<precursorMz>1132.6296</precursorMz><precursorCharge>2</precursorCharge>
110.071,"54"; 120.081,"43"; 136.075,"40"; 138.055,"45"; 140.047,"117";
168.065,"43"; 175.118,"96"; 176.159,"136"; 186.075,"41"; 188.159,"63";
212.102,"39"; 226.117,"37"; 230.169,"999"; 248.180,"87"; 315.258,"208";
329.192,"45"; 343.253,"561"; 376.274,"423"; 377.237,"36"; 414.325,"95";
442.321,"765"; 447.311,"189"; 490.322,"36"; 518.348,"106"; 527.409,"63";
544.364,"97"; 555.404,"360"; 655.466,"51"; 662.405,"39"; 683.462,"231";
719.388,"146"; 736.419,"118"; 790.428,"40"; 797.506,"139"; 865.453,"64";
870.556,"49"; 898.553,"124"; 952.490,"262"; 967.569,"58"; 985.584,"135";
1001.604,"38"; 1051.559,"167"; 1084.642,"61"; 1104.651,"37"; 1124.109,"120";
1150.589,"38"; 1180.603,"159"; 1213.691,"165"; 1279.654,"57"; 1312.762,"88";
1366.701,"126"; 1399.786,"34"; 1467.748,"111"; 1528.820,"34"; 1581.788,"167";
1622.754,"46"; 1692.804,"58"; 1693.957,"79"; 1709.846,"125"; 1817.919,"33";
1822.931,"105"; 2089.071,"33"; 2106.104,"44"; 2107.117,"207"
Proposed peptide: [+229.1629]-LVIQNTSVEVSEW[+31.9898]AAK[+229.1629] (fairly high)
Modifications: a TMT 6/10/11-plex tag on the N-terminus, dioxidation on W13 and a TMT 6/10/11-plex tag on K16; Formula: C95[13C]8H168N22[15N]2O32; Precursor mass error: -0.8 ppm; Share of listed intensity explained: 77%; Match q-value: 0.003; Protein match: Glucosamine-6-phosphate isomerase (NEMVEDRAFT_v1g180131, A7RND1); Stretches of unproven order: none
Explained peaks:
376.27  y1 +K[+229.1629]
447.31  y2 +A
518.35  y3 +A
736.42  y4 +W[+31.9898]
865.45  y5 +E
952.49  y6 +S
1051.56  y7 +V
1180.60  y8 +E
1366.70  y10 +SV
1467.75  y11 +T
1581.79  y12 +N
1709.85  y13 +Q
1822.93  y14 +I
343.25  b1 +[+229.1629]-L
442.32  b2 +V
555.40  b3 +I
683.46  b4 +Q
797.51  b5 +N
898.55  b6 +T
985.58  b7 +S
1213.69  b9 +VE
1312.76  b10 +V
1399.79  b11 +S
719.39  y4-17
967.57  b7-18
315.26  a1
414.33  a2
527.41  a3
655.47  a4
870.56  a6
1124.11  prec-17(2+)
230.17  tag ion

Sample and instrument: Species sampled: Nematostella vectensis. Digest: trypsin. Recorded on Q Exactive.